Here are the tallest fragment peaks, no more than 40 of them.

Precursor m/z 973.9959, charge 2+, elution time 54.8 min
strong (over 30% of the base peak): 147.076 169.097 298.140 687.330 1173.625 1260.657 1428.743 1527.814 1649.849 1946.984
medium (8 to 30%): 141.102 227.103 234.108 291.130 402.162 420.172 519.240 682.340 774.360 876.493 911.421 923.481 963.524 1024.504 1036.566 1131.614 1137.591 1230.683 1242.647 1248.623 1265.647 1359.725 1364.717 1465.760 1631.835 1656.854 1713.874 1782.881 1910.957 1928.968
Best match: APEPSTVQILHSPAVEGSQ
Conf.: near certain
Alternative assignments: none
Molecular formula: C84H135N23O30
Calculated mass: 1945.9745 Da
Matched intensity: 86%
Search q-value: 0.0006
From protein: B-cell receptor CD22 (CD22, P20273)
Protein's organism: Homo sapiens
Measured neutral mass: 1945.977 Da
Fragment assignments: 147.076: y_1 | 234.108: y_2 | 291.130: y_3 | 420.172: y_4 | 519.240: y_5 | 687.330: y_7 | 774.360: y_8 | 911.421: y_9 | 1024.504: y_10 | 1137.591: y_11 | 1265.647: y_12 | 1364.717: y_13 | 1465.760: y_14 | 1649.849: y_16 | 169.097: b_2 | 298.140: b_3 | 682.340: b_7 | 923.481: b_9 | 1036.566: b_10 | 1173.625: b_11 | 1260.657: b_12 | 1428.743: b_14 | 1527.814: b_15 | 1656.854: b_16 | 1713.874: b_17 | 402.162: y_4-H2O | 1248.623: y_12-NH3 | 1631.835: y_16-H2O | 1242.647: b_12-H2O | 141.102: a_2 | 1946.984: precursor | 227.103: internal-PE

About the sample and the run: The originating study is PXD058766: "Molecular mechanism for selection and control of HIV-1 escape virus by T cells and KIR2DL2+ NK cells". Organisms in this study: Homo sapiens and Human immunodeficiency virus 1. Conditions of this sample: strain: CD4.221-C*12:02; material: B lymphoblastoid cells; treatment: HIV-1 NL4-3 PolV472A infection; genotype: virus Pol V472A mutant; time: 3 days post infection; extract: HLA class I peptides (W6/32 immunoprecipitation); fraction: even fraction pool. There was no protease digestion in this experiment. Run on Q Exactive HF.